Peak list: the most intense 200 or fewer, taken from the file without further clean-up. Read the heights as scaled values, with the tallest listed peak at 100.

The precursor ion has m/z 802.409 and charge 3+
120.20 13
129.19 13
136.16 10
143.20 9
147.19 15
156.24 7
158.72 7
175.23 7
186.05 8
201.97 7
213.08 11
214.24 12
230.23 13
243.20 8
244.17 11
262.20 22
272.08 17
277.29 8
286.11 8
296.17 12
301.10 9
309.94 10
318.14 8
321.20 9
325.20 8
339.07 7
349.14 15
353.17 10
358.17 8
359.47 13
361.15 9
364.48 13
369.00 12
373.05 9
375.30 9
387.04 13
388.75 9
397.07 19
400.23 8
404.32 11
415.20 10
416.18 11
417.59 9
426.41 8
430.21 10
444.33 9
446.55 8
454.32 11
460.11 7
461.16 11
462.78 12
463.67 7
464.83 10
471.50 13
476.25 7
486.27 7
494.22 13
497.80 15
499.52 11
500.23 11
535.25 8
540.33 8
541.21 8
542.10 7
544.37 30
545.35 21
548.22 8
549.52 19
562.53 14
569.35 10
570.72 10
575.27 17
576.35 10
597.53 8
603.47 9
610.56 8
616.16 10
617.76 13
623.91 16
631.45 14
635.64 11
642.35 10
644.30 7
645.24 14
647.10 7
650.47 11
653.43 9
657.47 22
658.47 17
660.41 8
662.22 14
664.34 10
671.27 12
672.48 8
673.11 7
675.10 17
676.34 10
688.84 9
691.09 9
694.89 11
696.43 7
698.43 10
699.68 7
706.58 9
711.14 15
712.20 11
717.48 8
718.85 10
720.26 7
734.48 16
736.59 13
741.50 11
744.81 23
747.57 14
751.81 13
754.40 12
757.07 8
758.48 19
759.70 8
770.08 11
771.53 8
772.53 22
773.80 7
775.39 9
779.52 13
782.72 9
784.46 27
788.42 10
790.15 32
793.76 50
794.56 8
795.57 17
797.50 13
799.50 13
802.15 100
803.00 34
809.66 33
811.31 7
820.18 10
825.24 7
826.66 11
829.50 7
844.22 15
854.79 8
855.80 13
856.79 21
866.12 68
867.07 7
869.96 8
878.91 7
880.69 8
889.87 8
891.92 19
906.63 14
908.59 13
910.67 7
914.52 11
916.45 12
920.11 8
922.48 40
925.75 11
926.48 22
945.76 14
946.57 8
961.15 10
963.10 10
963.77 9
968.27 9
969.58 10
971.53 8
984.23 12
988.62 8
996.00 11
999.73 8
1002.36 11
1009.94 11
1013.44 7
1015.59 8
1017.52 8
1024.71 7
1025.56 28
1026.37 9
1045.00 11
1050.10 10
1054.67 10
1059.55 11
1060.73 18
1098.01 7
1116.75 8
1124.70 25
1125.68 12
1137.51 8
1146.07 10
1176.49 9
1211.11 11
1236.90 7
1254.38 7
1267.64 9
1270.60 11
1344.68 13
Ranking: {"GGVGSGFIISADGYVVTNNHVVDK": "99%"}
Modifications: none; Share of listed intensity explained: 16%; Cleavages seen: 13 of 23; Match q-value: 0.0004; Observed mass: 2404.205 Da; Stretches of unproven order: G1-V3, G4-S5, S10-D12, G13-Y14, T17-V21
Ion assignments: 120.20 imm F; 136.16 imm Y; 147.19 y1; 214.24 b3; 262.20 y2; 358.17 b5; 361.15 y3; 415.20 b6; 544.37 b7-18; 673.11 y12^2+; 691.09 b15^2+; 788.42 b9; 809.66 y15^2+; 866.12 y16^2+; 922.48 y17^2+; 926.48 y8; 1024.71 y19^2+; 1025.56 y9; 1026.37 y9 isotope; 1124.70 y10; 1125.68 y10 isotope; 1344.68 y12

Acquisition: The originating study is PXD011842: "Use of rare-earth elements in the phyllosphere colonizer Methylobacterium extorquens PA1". Organism of origin: Methylorubrum extorquens PA1. Experimental condition: strain: PA1; material: bacterial cells; setting: in planta (Arabidopsis thaliana phyllosphere). Proteolysis was carried out with trypsin. Spectra were recorded on Orbitrap Fusion using HCD fragmentation. Fragments were measured at unit resolution, so match them within 0.5 m/z.